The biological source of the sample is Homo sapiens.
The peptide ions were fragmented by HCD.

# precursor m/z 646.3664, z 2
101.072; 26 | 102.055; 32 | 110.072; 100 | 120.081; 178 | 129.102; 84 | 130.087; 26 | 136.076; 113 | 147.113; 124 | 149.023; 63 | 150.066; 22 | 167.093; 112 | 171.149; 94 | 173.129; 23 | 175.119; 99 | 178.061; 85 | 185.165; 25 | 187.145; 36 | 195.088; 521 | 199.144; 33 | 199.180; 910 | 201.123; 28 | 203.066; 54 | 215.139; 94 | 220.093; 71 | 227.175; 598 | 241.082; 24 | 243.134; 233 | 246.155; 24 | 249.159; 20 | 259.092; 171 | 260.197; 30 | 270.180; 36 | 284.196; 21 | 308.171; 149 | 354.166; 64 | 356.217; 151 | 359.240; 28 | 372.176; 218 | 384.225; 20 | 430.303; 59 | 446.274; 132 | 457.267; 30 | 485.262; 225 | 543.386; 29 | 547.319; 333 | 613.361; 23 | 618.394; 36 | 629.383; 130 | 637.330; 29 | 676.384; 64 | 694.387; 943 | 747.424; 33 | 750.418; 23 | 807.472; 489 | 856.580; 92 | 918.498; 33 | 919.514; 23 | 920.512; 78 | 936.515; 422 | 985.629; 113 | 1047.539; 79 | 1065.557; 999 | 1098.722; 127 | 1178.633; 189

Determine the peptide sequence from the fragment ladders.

The neutral mass calculated from the precursor m/z 646.3664 and charge 2+ is 1290.718 Da.

y series, C-terminal end first, starting from the mass of water plus a proton (19.018):
y1 175.119: +156.101 = R
y2 246.155: +71.036 = A
y3 359.240: +113.085 = L/I
y4 446.274: +87.034 = S
y5 547.319: +101.045 = T
y6 694.387: +147.068 = F
y7 807.472: +113.085 = L/I
y8 936.515: +129.043 = E
y9 1065.557: +129.042 = E
y10 1178.633: +113.076 = L/I
End of the y ladder to MH+: 113.09 = L/I

Take a proton (1.007) as the start and read the b series from the N-terminus:
b2 227.175: +226.168 = a mass that would fit L/I + L/I
b3 356.217: +129.042 = E
b4 485.262: +129.045 = E

ILEEIFTSLAR, calculated mass 1290.718 Da, is the peptide that was matched. The steps do not tell L from I, so the letters chosen there are not shown by the ladders.

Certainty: 0.99
Fragment matches: y1 at 175.119 | y2 at 246.155 | y3 at 359.240 | y4 at 446.274 | y5 at 547.319 | y6 at 694.387 | y7 at 807.472 | y8 at 936.515 | y9 at 1065.557 | y10 at 1178.633 | b2 at 227.175 | b3 at 356.217 | b4 at 485.262 | y8-H2O at 918.498 | y9-H2O at 1047.539 | a2 at 199.180 | a4 at 457.267 | internal-SL-CO at 173.129 | internal-SL at 201.123 | internal-LE-CO at 215.139 | internal-EE-H2O at 241.082 | internal-LE at 243.134 | internal-EE at 259.092 | internal-LEE-H2O at 354.166 | internal-LEE at 372.176 | imm(E) at 102.055 | imm(F) at 120.081
Probably co-isolated: GHLETVILGLLK (2+, m/z 646.90): y1 at 147.113 | b2 at 195.088 | y2 at 260.197 | b3 at 308.171 | y4 at 430.303 | y5 at 543.386 | b6 at 637.330 | b7 at 750.418 | y8 at 856.580 | y9 at 985.629